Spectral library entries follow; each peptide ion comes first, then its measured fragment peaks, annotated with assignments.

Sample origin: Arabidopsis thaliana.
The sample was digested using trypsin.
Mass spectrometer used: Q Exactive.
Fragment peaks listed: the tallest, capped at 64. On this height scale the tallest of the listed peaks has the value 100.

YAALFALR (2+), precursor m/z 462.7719
- 120.082;100 <Imm-F>
- 136.077;98 <Imm-Y>
- 187.072;60
- 205.081;52
- 690.433;52 <y6>
- 251.104;42
- 207.114;41 <a2>
- 235.109;37 <b2>
- 359.031;35
- 312.157;34
- 506.315;29 <y4>
- 761.473;29 <y7>
- 369.179;26
- 330.167;23
- 175.120;23 <y1>
- 177.103;22
- 129.103;22
- 619.399;20 <y5>
- 170.046;20
- 159.078;20
- 183.114;20
- 141.067;17
- 333.194;17
- 147.113;17
- 205.100;17
- 318.183;16
- 201.125;15
- 191.120;14
- 124.040;14
- 276.135;13
- 306.148;12 <b3>
- 159.093;12
- 279.100;10
- 595.305;10
- 429.094;10
- 387.193;10
- 360.030;9
- 516.247;9
- 173.130;9
- 219.115;9
- 145.062;9
- 217.084;9
- 438.154;8
- 130.087;8
- 334.143;8
- 551.241;8
- 197.130;8
- 534.255;8
- 401.222;8 <b4-H2O>
- 225.125;7
- 644.415;7
- 215.140;5
- 323.124;5
- 187.089;5
- 243.135;4
- 271.178;4 <y2-NH3>
- 185.130;4
- 432.216;4
- 157.135;4
- 216.114;4
- 446.279;4
- 132.082;4
- 170.061;4
- 782.452;4
Confidence in the match: firm

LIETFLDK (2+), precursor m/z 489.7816
- 199.181;100 <a2>
- 752.385;68 <y6>
- 120.082;43 <Imm-F>
- 262.141;32 <y2>
- 734.375;23 <y6-H2O>
- 375.225;23 <y3>
- 129.103;21 <y1-H2O>
- 147.114;21 <y1>
- 623.346;20 <y5>
- 360.157;19 <internal ETF-H2O>
- 227.177;19 <b2>
- 865.466;18 <y7>
- 378.168;16 <internal ETF>
- 522.294;14 <y4>
- 130.087;11 <y1-NH3>
- 217.083;10
- 173.129;10
- 213.089;9 <internal ET-H2O>
- 221.130;9 <internal TF-CO>
- 342.147;9
- 159.092;8
- 175.120;8
- 136.077;8
- 249.125;8 <internal TF>
- 201.124;8 <internal LD-CO>
- 215.140;7 <internal IE-CO>
- 376.188;7 <internal FLD>
- 473.240;5
- 244.166;5
- 244.132;3 <y2-H2O>
- 226.120;3
- 243.134;3 <internal IE>
- 233.167;3
- 181.060;3
- 183.113;3
- 591.314;3
- 245.077;2
- 231.098;2 <internal ET>
- 445.249;2
- 314.152;2
- 518.338;2
- 227.104;2
- 935.507;2
- 344.186;2 <internal IET>
- 204.135;2
- 716.359;2
- 463.254;2
- 229.119;2 <internal LD>
- 692.347;2
- 183.150;2
- 376.234;2
- 143.118;2
- 159.078;2
- 260.199;2
- 605.338;2 <y5-H2O>
- 517.340;2
- 203.103;2 <internal ET-CO>
- 130.067;2
- 129.067;2
Confidence in the match: firm

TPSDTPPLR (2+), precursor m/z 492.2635
- 785.419;100 <y7>
- 583.360;87 <y5>
- 129.103;87
- 482.311;85 <y4>
- 120.082;74
- 201.124;61
- 171.114;43 <a2>
- 175.120;40 <y1>
- 698.387;40 <y6>
- 441.740;39 <y8++>
- 300.120;36 <internal PSD>
- 199.109;35 <b2>
- 183.114;34
- 502.269;29
- 136.076;26
- 159.077;26
- 631.363;25
- 147.113;24
- 185.093;24
- 630.360;23
- 213.088;21
- 130.087;19
- 845.459;19
- 745.391;18
- 157.097;17
- 333.206;16
- 219.150;15
- 282.109;15 <internal PSD-H2O>
- 187.072;14
- 844.462;14
- 539.332;14
- 767.408;14 <y7-H2O>
- 401.164;13
- 882.477;13 <y8>
- 385.256;13 <y3>
- 381.178;12
- 157.134;11
- 465.286;11 <y4-NH3>
- 332.201;11
- 226.120;11
- 573.799;10
- 622.325;10
- 181.098;9 <b2-H2O>
- 260.198;9
- 941.424;9
- 284.126;9
- 187.108;9
- 173.129;8
- 235.145;8
- 203.067;8
- 399.189;8
- 516.282;8
- 155.082;8
- 432.734;8 <y8-H2O++>
- 158.093;8 <y1-NH3>
- 156.103;8
- 159.113;7
- 575.303;7
- 456.222;7
- 634.359;7
- 650.303;7
- 171.150;7
- 138.092;7
- 247.145;7
Confidence in the match: firm